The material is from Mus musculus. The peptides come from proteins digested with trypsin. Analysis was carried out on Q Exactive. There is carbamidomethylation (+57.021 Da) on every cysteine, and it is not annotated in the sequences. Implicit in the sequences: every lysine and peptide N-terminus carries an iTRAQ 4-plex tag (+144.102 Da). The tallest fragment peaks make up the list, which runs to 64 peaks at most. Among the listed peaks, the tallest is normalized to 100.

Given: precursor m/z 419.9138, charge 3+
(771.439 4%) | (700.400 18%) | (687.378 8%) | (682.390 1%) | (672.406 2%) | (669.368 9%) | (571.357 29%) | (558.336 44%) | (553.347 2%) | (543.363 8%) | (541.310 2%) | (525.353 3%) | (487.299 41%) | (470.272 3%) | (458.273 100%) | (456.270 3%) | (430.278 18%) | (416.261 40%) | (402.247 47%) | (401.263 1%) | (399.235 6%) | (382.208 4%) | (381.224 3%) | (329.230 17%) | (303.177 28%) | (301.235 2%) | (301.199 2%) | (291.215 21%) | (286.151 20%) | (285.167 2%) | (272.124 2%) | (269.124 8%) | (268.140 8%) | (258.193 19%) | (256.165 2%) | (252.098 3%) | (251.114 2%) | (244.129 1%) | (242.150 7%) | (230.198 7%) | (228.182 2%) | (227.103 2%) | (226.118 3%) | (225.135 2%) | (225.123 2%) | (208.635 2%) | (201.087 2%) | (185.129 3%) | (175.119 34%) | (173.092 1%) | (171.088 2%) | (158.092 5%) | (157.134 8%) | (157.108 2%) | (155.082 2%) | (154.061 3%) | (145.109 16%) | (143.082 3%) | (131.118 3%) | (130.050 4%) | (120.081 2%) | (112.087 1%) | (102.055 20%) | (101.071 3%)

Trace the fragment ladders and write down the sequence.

Precursor m/z 419.9138 at 3+ works out to 1256.720 Da neutral mass.

y ladder, read from the C-terminal end, beginning with water plus a proton (19.018):
y1 175.119: +156.101 = R
y2 303.177: +128.058 = Q
y3 416.261: +113.084 = L/I
y4 487.299: +71.038 = A
y5 558.336: +71.037 = A
y6 687.378: +129.042 = E
Difference between MH+ and the last y ion: 570.35 = a stretch that the mass alone does not identify

Stepping through the b ions from the N-terminus, beginning from a proton (1.007):
b1 258.193: +257.186 = L/I with the terminal +144.10
b2 329.230: +71.037 = A
b3 458.273: +129.043 = E
b4 571.357: +113.084 = L/I
b5 700.400: +129.043 = E
b6 771.439: +71.039 = A

Peptide matched to the spectrum: LAELEAALQR, computed mass 1256.721 Da. Telling L from I takes more than these masses.

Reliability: confident
Fragment assignments:
- 175.119: y_1+
- 303.177: y_2+
- 416.261: y_3+
- 208.635: y_3++
- 487.299: y_4+
- 558.336: y_5+
- 687.378: y_6+
- 258.193: b_1+
- 329.230: b_2+
- 458.273: b_3+
- 571.357: b_4+
- 700.400: b_5+
- 771.439: b_6+
- 157.108: y_1-H2O+
- 158.092: y_1-NH3+
- 285.167: y_2-H2O+
- 286.151: y_2-NH3+
- 399.235: y_3-NH3+
- 470.272: y_4-NH3+
- 541.310: y_5-NH3+
- 669.368: y_6-H2O+
- 553.347: b_4-H2O+
- 682.390: b_5-H2O+
- 230.198: a_1+
- 301.235: a_2+
- 430.278: a_3+
- 543.363: a_4+
- 672.406: a_5+
- 143.082: int(AA)
- 157.134: int(AL-CO)
- 173.092: int(AE-CO)
- 185.129: int(AL)
- 201.087: int(AE)
- 242.150: int(LQ)
- 256.165: int(AAL)
- 272.124: int(EAA)
- 101.071: Q immonium
- 102.055: E immonium
- 112.087: R-NH3 immonium
- 145.109: intact tag